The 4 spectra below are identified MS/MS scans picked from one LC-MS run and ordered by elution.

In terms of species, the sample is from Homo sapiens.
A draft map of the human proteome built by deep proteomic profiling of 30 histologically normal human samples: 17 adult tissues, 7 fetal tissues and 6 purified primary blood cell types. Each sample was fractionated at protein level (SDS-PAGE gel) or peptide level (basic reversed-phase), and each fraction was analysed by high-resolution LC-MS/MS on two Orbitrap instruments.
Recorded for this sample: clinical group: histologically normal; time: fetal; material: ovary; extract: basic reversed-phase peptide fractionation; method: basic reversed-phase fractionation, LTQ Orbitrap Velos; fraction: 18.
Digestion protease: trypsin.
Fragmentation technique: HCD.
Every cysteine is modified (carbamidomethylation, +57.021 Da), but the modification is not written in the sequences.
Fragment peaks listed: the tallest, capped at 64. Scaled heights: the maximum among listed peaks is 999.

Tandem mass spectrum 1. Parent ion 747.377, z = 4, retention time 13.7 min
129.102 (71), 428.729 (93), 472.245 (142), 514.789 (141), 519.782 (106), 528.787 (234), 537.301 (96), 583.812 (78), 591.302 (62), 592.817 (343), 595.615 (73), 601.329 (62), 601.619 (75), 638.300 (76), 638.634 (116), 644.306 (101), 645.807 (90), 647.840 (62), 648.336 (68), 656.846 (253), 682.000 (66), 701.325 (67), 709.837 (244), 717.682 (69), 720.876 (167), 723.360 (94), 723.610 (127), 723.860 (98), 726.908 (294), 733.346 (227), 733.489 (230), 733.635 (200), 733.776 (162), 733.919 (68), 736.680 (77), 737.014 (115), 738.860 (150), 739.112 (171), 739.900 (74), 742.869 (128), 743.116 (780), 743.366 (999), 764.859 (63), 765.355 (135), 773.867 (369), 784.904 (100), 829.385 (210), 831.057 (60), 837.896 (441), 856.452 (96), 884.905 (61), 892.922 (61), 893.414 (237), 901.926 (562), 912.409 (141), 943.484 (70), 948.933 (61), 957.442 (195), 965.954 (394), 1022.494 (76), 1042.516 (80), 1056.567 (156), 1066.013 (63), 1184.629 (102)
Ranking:
* RLKEAEESLQQQQQEQEEALKQCR, probability 0.90
Elemental formula: C121H204N40O46S; Monoisotopic mass: 2985.4574 Da; Measured neutral mass: 2985.479 Da
Annotation: parent-NH3++++ iso1 (743.366), parent-NH3++++ (743.116), y14++ (901.926), y13++ (837.896), y15++ (965.954), y12++ (773.867), b10++ (592.817), b11++ (656.846), y11++ (709.837), y14-NH3++ (893.414), b9++ (528.787), y13-NH3++ (829.385), y15-NH3++ (957.442), b12++ (720.876), b9 (1056.567), b8++ (472.245), y12-NH3++ (765.355), parent-H2O++++ (742.869), b9-H2O++ (519.782), b10 (1184.629), y15+++ (644.306), b13++ (784.904), b7 (856.452), b7++ (428.729), y10++ (645.807), b10-H2O++ (583.812), y16++ (1022.494), y14+++ (601.619), b8 (943.484), b11-NH3++ (648.336), y11-NH3++ (701.325), y16+++ (682.000), y17++ (1066.013), y12-H2O++ (764.859), y4 (591.302), b11-H2O++ (647.840), y14-H2O++ (892.922)

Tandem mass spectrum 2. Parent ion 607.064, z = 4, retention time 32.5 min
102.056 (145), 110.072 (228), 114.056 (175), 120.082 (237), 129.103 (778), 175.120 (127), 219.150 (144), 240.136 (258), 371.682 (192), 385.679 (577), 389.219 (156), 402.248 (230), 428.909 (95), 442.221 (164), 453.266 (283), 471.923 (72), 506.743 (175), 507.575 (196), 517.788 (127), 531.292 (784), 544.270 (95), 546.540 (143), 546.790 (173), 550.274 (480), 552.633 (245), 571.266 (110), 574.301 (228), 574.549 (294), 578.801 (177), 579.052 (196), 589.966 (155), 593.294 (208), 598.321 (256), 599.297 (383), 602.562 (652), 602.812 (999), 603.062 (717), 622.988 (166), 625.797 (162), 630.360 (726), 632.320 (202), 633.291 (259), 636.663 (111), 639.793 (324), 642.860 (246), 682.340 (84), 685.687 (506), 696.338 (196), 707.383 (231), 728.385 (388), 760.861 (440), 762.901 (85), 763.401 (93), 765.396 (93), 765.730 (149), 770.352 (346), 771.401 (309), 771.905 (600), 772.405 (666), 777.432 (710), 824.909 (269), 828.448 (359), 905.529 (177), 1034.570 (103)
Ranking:
* [+42.0106]-AEKFDHLEEHLEKFVENIR, probability 0.99
Elemental formula: C109H165N29O34; Monoisotopic mass: 2424.2074 Da; Measured neutral mass: 2424.227 Da
Annotation: parent-NH3++++ (602.812), y4 (531.292), y5 (630.360), parent-NH3++++ iso1 (603.062), y6 (777.432), y12++ iso1 (772.405), parent-H2O++++ (602.562), y12++ (771.905), b6++ (385.679), y16+++ (685.687), b13+++ (550.274), b12++ (760.861), y17+++ (728.385), b14+++ (599.297), y13++ (828.448), b6 (770.352), b10++ (639.793), y18+++ (771.401), y7++ (453.266), b13++ (824.909), b5 (633.291), y14+++ (598.321), y10++ (642.860), y13+++ (552.633), F immonium (120.082), y11++ (707.383), y3 (402.248), H immonium (110.072), b15+++ (632.320), y18++++ iso1 (579.052), b12+++ (507.575), b11++ (696.338), y7 (905.529), y18++++ (578.801), b1 (114.056), b8++ (506.743), y17++++ iso1 (546.790), b7++ (442.221), y6++ (389.219), E immonium (102.056), y17++++ (546.540), y8++ (517.788), y1 (175.120), y15+++ (636.663), b9++ (571.266), y8 (1034.570), y10+++ (428.909), y12-H2O++ iso1 (763.401), y12-H2O++ (762.901), y11+++ (471.923)

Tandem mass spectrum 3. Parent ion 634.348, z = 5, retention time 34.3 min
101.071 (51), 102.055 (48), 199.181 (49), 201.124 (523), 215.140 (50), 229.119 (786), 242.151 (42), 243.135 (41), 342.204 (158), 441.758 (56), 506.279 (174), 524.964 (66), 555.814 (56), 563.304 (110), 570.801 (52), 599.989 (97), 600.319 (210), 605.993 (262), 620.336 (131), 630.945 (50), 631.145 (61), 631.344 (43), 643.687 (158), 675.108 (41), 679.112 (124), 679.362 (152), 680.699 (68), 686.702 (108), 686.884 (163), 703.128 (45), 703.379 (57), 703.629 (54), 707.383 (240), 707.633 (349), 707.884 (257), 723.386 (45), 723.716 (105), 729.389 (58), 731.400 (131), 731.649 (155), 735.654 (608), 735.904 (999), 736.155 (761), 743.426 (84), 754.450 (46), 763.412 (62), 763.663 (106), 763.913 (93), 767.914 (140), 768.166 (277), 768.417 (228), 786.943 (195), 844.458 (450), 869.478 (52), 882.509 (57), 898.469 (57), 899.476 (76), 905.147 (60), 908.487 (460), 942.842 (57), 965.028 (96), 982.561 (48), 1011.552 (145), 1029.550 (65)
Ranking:
* VELLERELQELQDSLNAEREKVQVTAK, probability 0.90
Elemental formula: C135H231N39O48; Monoisotopic mass: 3166.6834 Da; Measured neutral mass: 3166.704 Da
Annotation: b2 (229.119), a2 (201.124), y16++ (908.487), y15++ (844.458), y16+++ (605.993), y14++ (786.943), y12++ (686.884), y17+++ (643.687), b3 (342.204), b10++ (620.336), y15+++ (563.304), y18+++ (686.702), y17++ (965.028), y13++ (743.426), y16-H2O++ (899.476), y14+++ (524.964), y18++ (1029.550), parent-NH3^5 iso1 (631.145), y23+++ (905.147), y19+++ (729.389), y24+++ (942.842), b9++ (555.814), b7 (869.478), Q immonium (101.071), parent-NH3^5 (630.945), int EL-CO (215.140), b8 (982.561), E immonium (102.055), parent-NH3^5 iso2 (631.344), int LQ (242.151), int EL (243.135)

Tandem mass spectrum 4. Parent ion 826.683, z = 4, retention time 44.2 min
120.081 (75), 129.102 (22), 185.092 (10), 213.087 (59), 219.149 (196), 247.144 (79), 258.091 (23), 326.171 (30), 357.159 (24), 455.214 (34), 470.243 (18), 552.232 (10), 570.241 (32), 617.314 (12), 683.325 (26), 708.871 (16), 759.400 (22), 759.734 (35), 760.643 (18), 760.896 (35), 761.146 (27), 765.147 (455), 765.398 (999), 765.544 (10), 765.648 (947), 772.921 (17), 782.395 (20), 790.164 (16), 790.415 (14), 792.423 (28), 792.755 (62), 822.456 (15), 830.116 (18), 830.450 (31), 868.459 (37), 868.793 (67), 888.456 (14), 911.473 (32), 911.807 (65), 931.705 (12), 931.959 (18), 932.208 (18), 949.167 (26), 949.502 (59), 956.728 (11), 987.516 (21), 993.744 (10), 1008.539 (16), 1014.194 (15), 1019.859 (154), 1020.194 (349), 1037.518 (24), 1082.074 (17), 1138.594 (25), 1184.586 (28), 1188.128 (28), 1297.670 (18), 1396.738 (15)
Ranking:
* FVPDLEDIVNFEELVKEEGLAEETLKAAR, probability 0.90
Elemental formula: C148H235N35O50; Monoisotopic mass: 3302.6922 Da; Measured neutral mass: 3302.703 Da
Annotation: y27++++ iso1 (765.398), y27++++ iso2 (765.648), y27++++ (765.147), b27+++ (1020.194), a2 (219.149), y27+++ (1019.859), b2 (247.144), F immonium (120.081), y23+++ iso1 (868.793), y24+++ iso1 (911.807), y21+++ iso1 (792.755), y25+++ iso1 (949.502), y23+++ (868.459), y20+++ iso1 (759.734), int PDLE (455.214), y24+++ (911.473), int PDLED (570.241), y22+++ iso1 (830.450), int PDL (326.171), y21+++ (792.423), y21++ (1188.128), int PDLEDI (683.325), y25+++ (949.167), y20++ (1138.594), y20+++ (759.400), y26+++ (987.516), y22+++ (830.116), y14++ (772.921), y13++ (708.871), y15++ (822.456)